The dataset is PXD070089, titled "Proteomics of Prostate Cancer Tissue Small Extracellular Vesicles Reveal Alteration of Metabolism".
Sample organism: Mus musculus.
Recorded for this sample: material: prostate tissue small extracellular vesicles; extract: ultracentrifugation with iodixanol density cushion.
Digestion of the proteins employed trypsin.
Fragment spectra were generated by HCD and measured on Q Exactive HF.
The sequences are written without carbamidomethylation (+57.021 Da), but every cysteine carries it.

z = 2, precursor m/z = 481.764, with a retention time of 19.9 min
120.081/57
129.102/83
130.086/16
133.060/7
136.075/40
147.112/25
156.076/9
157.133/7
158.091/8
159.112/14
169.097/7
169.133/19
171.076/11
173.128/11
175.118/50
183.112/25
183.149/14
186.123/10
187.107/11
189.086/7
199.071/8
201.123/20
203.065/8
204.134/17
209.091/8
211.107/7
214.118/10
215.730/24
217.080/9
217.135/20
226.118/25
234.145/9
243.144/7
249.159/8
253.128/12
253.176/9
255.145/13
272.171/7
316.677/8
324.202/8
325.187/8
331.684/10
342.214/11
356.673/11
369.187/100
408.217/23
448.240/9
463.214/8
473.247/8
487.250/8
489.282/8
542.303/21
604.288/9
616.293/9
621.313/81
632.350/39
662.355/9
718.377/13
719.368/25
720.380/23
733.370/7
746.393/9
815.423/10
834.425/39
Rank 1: KNVPWYR
How sure: fairly confident
PTMs: none | Explained intensity: 27% | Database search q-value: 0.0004 | Cleavage: one end was not made by the enzyme | Order not shown by the fragments: P4-Y6
What each peak is:
- 621.313: y4
- 175.118: y1
- 136.075: Imm-Y
- 834.425: y6
- 226.118: b2-NH3
- 720.380: y5
- 342.214: b3
- 604.288: y4-NH3
- 325.187: b3-NH3
- 324.202: b3-H2O
- 473.247: parent-NH3^2
- 158.091: y1-NH3
- 243.144: b2